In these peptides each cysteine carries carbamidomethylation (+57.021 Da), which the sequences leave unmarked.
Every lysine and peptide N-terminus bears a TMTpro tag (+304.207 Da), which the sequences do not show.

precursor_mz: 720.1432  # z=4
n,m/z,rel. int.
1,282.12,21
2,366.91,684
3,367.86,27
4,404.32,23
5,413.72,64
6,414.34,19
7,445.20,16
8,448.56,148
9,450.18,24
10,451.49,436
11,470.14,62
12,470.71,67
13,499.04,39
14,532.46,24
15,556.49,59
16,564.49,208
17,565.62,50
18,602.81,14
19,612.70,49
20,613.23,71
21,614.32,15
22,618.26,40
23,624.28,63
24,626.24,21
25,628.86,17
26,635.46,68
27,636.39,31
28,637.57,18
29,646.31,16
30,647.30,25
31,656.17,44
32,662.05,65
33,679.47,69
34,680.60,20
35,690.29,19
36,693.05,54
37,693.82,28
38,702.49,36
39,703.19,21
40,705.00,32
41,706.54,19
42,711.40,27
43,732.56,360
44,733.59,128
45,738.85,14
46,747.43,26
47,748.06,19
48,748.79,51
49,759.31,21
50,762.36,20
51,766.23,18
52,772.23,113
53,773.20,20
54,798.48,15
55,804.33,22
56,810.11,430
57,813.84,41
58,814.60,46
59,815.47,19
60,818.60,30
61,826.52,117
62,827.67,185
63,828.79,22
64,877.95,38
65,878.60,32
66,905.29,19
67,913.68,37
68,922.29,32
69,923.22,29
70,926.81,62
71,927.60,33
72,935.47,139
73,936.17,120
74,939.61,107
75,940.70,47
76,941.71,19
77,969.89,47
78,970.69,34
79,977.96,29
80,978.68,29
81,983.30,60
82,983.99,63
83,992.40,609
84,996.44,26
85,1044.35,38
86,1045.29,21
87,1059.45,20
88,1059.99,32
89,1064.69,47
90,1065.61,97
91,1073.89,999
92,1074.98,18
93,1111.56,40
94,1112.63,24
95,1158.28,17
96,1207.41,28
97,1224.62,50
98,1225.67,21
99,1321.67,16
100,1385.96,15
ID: VQFFIGDLCNQQDLYPALK (almost certain)
Mods: only the fixed ones
Monoisotopic mass: 2876.5392 Da
Error: +1.6 ppm
Explained intensity: 60%
Cleavages seen: 14 of 18
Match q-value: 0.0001
Organism: Mus musculus
Observed mass: 2876.544 Da
Interpreted peaks:
y1+ 451.49
y2+ 564.49
y3+ 635.46
y4+ 732.56
y4++ 366.91
y5++ 448.56
y10++ 747.43
y11++ 827.67
b1+ 404.32
b2+ 532.46
b3+ 679.47
b4+ 826.52
b5+ 939.61
b7+ 1111.56
b9++ 693.05
b13++ 935.47
b14++ 992.40
b15++ 1073.89
y2+ 13C 565.62
y3+ 13C 636.39
b3+ 13C 680.60
y4+ 13C 733.59
b5+ 13C 940.70
b7+ 13C 1112.63

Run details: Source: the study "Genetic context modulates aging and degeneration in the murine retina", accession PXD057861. This sample is of Mus musculus origin. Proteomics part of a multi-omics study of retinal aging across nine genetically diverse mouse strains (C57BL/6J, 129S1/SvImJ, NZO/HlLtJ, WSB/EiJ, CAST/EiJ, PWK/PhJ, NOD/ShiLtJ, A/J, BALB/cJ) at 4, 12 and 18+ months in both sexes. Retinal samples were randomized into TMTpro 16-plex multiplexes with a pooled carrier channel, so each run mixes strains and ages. Sample conditions: material: retina; mixed conditions: nine mouse strains at 4, 12 and 18 months, both sexes, plus pooled carrier channel. Enzyme used for proteolysis: trypsin. The mass spectrometer used was Orbitrap Eclipse, with CID as the fragmentation method. Fragments were measured at unit resolution, so match them within 0.5 m/z.